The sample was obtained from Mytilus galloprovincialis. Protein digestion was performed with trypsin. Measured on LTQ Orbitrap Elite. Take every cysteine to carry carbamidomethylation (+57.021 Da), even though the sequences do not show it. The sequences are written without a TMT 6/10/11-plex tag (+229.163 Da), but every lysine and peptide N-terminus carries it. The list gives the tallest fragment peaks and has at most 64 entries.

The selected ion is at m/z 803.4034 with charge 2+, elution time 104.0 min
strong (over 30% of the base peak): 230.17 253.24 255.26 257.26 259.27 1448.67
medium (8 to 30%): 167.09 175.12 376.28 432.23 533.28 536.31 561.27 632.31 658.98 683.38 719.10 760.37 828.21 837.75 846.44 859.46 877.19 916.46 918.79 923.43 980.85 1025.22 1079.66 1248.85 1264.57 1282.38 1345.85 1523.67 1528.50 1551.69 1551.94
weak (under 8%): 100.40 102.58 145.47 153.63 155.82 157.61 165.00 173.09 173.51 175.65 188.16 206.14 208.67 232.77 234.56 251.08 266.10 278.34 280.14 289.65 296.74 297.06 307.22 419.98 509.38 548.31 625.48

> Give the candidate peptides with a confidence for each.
{"SDEAQYFCK": 0.99}

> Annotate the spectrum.
- cleaved tag, 230.17
- b5, 760.37
- y3, 683.38
- y2, 536.31
- b4, 632.31
- a3, 533.28
- b6, 923.43
- y4, 846.44
- b3, 561.27
- b2, 432.23
- y1, 376.28

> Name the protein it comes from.
Heparan sulfate proteoglycan 2 (Perlecan) (MGAL_10B011369, A0A8B6D4G6), residues 719 to 727.

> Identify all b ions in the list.
b2, b3, b4, b5 and b6.